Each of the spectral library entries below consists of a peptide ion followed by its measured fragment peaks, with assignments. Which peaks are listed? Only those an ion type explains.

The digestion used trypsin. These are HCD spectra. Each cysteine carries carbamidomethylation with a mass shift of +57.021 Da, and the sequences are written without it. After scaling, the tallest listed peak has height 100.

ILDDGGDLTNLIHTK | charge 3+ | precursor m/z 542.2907
129.102 100 y1-H2O
130.086 10 y1-NH3
147.112 16 y1
199.180 69 a2
227.175 19 b2
230.077 13 int. DGG
248.159 22 y2
345.103 16 int. DDGG
367.206 14 y3-H2O
385.217 39 y3
498.303 16 y4
611.386 9 y5
686.298 9 b7
725.429 20 y6
826.476 29 y7
939.563 10 y8
Conf.: firm, 99%

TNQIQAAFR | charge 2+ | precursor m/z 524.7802
74.060 83 a1
84.045 62 imm. Q-NH3
86.097 70 imm. L/I
87.055 38 imm. N
101.071 100 imm. Q
120.081 33 imm. F
158.092 23 y1-NH3
175.118 32 y1
188.102 8 a2
198.087 8 b2-H2O
199.071 19 b2-NH3
214.154 12 int. QI-CO
216.097 57 b2
242.149 9 int. QI
243.108 15 int. NQ
304.176 11 y2-H2O
322.186 71 y2
327.128 18 b3-NH3
344.155 39 b3
393.223 18 y3
464.260 45 y4
575.293 17 y5-NH3
592.318 100 y5
705.402 69 y6
816.435 14 y7-NH3
833.459 47 y7
Conf.: firm, 99%